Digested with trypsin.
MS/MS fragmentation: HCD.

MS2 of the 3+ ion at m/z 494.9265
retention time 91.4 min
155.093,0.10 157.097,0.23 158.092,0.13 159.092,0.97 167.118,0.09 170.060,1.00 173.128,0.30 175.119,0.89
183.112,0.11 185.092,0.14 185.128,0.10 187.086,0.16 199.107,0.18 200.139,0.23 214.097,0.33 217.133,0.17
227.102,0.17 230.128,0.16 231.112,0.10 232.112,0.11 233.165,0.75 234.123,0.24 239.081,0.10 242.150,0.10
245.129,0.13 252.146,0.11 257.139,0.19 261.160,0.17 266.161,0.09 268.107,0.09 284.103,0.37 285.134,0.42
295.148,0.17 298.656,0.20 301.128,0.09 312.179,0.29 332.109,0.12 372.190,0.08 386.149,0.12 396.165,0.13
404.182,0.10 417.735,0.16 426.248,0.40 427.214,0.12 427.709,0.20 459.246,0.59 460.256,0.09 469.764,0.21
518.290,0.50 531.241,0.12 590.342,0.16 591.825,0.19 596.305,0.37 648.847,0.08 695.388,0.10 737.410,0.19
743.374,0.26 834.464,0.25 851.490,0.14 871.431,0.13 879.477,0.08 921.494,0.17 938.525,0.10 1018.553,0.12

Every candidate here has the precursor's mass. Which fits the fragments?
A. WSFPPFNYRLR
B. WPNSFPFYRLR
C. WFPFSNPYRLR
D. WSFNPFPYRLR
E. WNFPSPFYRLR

Answer: E
The number of matched b and y ions is 2 for A, 4 for B, 2 for C, 4 for D and 9 for E.

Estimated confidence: confident
Fragment matches: 158.092: y1-NH3 | 159.092: imm W | 175.119: y1 | 284.103: b2-NH3 | 301.128: b2 | 417.735: y6-NH3 2+ | 426.248: y6 2+ | 469.764: y7 2+ | 518.290: y8 2+ | 590.342: y4-NH3 | 591.825: y9 2+ | 648.847: y10 2+ | 737.410: y5-NH3 | 834.464: y6-NH3 | 851.490: y6 | 921.494: y7-NH3 | 938.525: y7 | 1018.553: y8-NH3